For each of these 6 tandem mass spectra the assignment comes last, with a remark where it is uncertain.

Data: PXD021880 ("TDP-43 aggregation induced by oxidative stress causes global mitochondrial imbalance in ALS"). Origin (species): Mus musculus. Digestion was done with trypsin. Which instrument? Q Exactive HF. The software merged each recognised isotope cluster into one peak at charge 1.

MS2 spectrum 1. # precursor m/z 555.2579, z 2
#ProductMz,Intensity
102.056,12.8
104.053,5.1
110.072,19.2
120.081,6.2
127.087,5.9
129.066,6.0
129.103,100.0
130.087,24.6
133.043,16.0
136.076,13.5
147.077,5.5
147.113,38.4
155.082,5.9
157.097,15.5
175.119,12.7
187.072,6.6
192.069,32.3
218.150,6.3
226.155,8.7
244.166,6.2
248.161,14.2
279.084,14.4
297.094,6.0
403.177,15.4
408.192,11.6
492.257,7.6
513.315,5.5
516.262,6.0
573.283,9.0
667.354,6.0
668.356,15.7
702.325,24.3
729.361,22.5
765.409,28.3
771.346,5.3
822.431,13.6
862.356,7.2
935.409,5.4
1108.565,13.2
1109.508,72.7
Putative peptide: RMDLGEC[Carbamidomethyl]TK [near certain, 99%]
Fragment assignments:
102.056,E immonium
104.053,M immonium
129.103,y1-H2O
130.087,y1-NH3
133.043,C(cam) immonium
147.113,y1
248.161,y2
403.177,b3
408.192,y3
516.262,b4
573.283,b5
702.325,b6
862.356,b7
1109.508,prec

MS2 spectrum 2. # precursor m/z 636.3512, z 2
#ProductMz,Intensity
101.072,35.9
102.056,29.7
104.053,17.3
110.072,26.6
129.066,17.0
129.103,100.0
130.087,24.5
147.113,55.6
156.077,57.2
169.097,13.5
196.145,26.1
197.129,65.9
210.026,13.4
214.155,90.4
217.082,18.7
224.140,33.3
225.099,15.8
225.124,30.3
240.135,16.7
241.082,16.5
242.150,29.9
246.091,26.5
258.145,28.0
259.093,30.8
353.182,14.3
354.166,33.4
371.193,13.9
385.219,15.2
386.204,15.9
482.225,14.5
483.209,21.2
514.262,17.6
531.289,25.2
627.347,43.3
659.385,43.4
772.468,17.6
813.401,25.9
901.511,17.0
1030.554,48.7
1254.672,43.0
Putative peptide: QLEELKQQQK [near certain, 99%]
Fragment assignments:
101.072,a1
102.056,E immonium
129.103,y1-H2O
130.087,y1-NH3
147.113,y1
214.155,a2
224.140,b2-H2O
225.124,b2-NH3
241.082,internal EE-H2O
242.150,b2
258.145,y2-NH3
259.093,internal EE
353.182,b3-H2O
354.166,b3-NH3
371.193,b3
385.219,y3-H2O
386.204,y3-NH3
482.225,b4-H2O
483.209,b4-NH3
514.262,y4-NH3
531.289,y4
627.347,prec-H2O(2+)
659.385,y5
772.468,y6
901.511,y7
1030.554,y8

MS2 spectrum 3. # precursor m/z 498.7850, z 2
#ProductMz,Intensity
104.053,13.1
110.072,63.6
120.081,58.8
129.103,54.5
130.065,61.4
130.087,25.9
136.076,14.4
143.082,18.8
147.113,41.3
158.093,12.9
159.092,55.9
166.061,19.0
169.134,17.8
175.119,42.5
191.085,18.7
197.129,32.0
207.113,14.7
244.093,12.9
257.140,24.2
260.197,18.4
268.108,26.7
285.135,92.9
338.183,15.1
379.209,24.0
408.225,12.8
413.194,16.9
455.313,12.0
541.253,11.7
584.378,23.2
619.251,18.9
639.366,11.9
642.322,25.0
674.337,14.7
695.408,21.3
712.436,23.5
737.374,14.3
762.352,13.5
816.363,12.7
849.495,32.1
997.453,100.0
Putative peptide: FHQAGPVIK [near certain, 99%]
Fragment assignments:
110.072,H immonium
120.081,F immonium
129.103,y1-H2O
130.087,y1-NH3
147.113,y1
169.134,internal PV-CO
197.129,internal PV
257.140,a2
260.197,y2
285.135,b2
413.194,b3
541.253,b5
584.378,y6
695.408,y7-NH3
712.436,y7
737.374,b7
849.495,y8

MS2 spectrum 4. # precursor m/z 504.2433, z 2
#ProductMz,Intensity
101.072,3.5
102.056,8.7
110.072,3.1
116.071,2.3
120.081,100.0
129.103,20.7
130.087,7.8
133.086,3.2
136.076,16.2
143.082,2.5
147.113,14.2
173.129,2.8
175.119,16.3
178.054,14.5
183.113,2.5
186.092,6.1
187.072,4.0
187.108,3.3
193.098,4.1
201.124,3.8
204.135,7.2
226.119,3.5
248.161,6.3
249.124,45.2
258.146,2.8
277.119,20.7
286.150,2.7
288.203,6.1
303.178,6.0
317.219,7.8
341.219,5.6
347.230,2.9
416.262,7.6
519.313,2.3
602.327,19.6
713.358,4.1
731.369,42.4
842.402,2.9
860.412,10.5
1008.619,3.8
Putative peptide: FEEGELQR [near certain, 99%]
Fragment assignments:
101.072,Q immonium
102.056,E immonium
120.081,F immonium
175.119,y1
187.072,internal EG
249.124,a2
277.119,b2
286.150,y2-NH3
303.178,y2
416.262,y3
602.327,y5
713.358,y6-H2O
731.369,y6
842.402,y7-H2O
860.412,y7

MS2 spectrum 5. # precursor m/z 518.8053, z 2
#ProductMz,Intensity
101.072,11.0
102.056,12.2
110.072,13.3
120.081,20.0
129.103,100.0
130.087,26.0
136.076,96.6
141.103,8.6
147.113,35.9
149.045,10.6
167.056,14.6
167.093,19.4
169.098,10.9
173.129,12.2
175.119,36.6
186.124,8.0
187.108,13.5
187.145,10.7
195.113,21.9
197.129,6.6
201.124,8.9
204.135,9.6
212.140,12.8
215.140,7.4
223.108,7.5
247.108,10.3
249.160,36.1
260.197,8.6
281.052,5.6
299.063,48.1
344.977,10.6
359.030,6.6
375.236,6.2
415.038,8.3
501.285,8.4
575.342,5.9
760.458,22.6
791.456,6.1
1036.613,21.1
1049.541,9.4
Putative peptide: YLK[Carbamidomethyl]DVTLK [likely, 70%]
Fragment assignments:
129.103,y1-H2O
130.087,y1-NH3
136.076,Y immonium
147.113,y1
249.160,a2
260.197,y2
575.342,y5
760.458,y6

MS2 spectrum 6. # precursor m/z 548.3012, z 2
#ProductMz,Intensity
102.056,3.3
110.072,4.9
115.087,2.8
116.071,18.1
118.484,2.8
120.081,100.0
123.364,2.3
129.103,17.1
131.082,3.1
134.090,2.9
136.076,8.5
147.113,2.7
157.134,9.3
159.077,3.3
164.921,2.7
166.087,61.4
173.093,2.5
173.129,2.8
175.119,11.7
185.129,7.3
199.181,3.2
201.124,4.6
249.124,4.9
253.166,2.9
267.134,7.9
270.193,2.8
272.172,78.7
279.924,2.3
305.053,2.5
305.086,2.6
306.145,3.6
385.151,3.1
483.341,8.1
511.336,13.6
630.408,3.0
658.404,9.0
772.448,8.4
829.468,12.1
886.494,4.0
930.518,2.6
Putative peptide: LRQIFNGTF [near certain, 99%]
Fragment assignments:
120.081,F immonium
131.082,internal GT-CO
159.077,internal GT
166.087,y1
249.124,y2-H2O
253.166,b2-NH3
267.134,y2
270.193,b2
306.145,y3-H2O
483.341,a4
511.336,b4
630.408,a5
658.404,b5
772.448,b6
829.468,b7
930.518,b8